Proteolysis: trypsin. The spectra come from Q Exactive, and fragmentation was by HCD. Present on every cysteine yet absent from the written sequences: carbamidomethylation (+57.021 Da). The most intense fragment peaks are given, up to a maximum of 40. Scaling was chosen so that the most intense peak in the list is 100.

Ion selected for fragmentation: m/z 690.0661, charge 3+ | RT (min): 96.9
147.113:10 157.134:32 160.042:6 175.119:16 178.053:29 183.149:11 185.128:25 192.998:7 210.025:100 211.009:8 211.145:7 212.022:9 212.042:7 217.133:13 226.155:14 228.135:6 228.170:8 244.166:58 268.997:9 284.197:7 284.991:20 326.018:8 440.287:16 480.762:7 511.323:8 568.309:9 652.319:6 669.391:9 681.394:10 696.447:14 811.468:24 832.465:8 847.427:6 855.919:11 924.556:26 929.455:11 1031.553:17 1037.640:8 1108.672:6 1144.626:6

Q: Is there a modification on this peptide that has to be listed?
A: None.

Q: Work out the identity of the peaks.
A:
y1: 147.113
y2: 244.166
y4: 440.287
y5: 511.323
y7: 696.447
y8: 811.468
y9: 924.556
y10: 1037.640
y11: 1108.672
b2: 185.128
b3: 284.197
b6: 669.391
b8^2+: 480.762
b9: 1031.553
b10: 1144.626
y2-H2O: 226.155
a2: 157.134
internal VK: 228.170

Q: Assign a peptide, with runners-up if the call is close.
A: AIVKQEYQAILDGKAPVPK
P(correct): 0.99

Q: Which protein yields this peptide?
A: Pentacotripeptide-repeat region of PRORP domain-containing protein (LtaPh_2017200, A0A640KET7, Leishmania tarentolae), residues 785 to 803.

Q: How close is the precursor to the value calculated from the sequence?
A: Against the calculated m/z of 690.0649, the error is +1.8 ppm.